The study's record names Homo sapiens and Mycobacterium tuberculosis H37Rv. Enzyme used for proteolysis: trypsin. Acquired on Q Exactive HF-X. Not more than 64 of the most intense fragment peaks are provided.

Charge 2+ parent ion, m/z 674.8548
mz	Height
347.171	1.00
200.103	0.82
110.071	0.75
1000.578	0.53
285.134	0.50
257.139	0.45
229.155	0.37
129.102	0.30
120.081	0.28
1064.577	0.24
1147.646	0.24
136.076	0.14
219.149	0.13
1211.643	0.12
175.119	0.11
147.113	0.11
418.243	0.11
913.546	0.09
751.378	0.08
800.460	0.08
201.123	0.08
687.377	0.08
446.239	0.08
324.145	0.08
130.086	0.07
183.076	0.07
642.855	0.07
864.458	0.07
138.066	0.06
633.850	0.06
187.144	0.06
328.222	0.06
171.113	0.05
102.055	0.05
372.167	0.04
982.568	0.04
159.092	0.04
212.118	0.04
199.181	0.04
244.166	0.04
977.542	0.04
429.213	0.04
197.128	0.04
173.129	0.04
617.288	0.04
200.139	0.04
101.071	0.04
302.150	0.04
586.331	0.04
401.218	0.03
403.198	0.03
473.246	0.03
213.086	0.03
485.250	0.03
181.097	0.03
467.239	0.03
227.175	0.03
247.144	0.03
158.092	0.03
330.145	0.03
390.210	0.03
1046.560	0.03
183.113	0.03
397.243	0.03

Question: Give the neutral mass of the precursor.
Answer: The m/z less the proton mass (1.00728), all multiplied by 2, is 1347.695 Da.

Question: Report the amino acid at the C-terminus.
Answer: Arginine (R).

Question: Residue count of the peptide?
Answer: Length: 11 residues.

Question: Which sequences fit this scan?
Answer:
  HFSLLTIM(+15.99)TNR	very high, 99%

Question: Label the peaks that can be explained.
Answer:
m/z 110.071: H immonium
m/z 120.081: F immonium
m/z 158.092: y1-NH3
m/z 175.119: y1
m/z 257.139: a2
m/z 285.134: b2
m/z 328.222: internal LLT
m/z 372.167: b3
m/z 390.210: y3
m/z 467.239: b4-H2O
m/z 473.246: y4-CH4SO
m/z 485.250: b4
m/z 586.331: y5-CH4SO
m/z 642.855: prec-CH4SO²⁺
m/z 687.377: y6-CH4SO
m/z 751.378: y6
m/z 800.460: y7-CH4SO
m/z 864.458: y7
m/z 913.546: y8-CH4SO
m/z 977.542: y8
m/z 1000.578: y9-CH4SO
m/z 1046.560: y9-H2O
m/z 1064.577: y9
m/z 1147.646: y10-CH4SO
m/z 1211.643: y10

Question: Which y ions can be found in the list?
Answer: y1, y3, y6, y7, y8, y9 and y10.

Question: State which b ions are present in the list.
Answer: b2, b3 and b4.